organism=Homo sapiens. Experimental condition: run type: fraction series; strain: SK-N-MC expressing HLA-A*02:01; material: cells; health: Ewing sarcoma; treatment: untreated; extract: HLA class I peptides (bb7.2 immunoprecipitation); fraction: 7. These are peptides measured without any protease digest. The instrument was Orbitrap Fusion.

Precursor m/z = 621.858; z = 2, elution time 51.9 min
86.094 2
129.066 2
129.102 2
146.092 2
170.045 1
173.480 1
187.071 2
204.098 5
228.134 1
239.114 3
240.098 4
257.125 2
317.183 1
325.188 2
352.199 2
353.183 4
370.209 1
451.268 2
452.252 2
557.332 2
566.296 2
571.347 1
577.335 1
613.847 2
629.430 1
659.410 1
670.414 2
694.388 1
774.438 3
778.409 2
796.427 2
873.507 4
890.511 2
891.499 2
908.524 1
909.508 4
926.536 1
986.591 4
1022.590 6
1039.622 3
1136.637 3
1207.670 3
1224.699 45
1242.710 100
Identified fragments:
* 187.071 = y2-NH3
* 204.098 = y2
* 239.114 = b2-H2O
* 240.098 = b2-NH3
* 257.125 = b2
* 317.183 = y3
* 352.199 = b3-H2O
* 353.183 = b3-NH3
* 370.209 = b3
* 451.268 = b4-H2O
* 452.252 = b4-NH3
* 566.296 = b5-H2O
* 577.335 = b10++
* 659.410 = y6
* 694.388 = b6-H2O
* 774.438 = y7
* 796.427 = b7-NH3
* 873.507 = y8
* 908.524 = b8-H2O
* 909.508 = b8-NH3
* 926.536 = b8
* 986.591 = y9
* 1022.590 = b9-NH3
* 1039.622 = b9
* 1136.637 = b10-NH3
* 1242.710 = precursor
Sequences that fit:
1. QQIVDKTIINA (confidence 99%)
Modified residues: none
Elemental formula: C54H95N15O18
Share of listed intensity explained: 69%
Bonds covered: 7 of 10
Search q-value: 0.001
From protein: Calcineurin subunit B type 1 (PPP3R1, P63098)
Residues: 130-140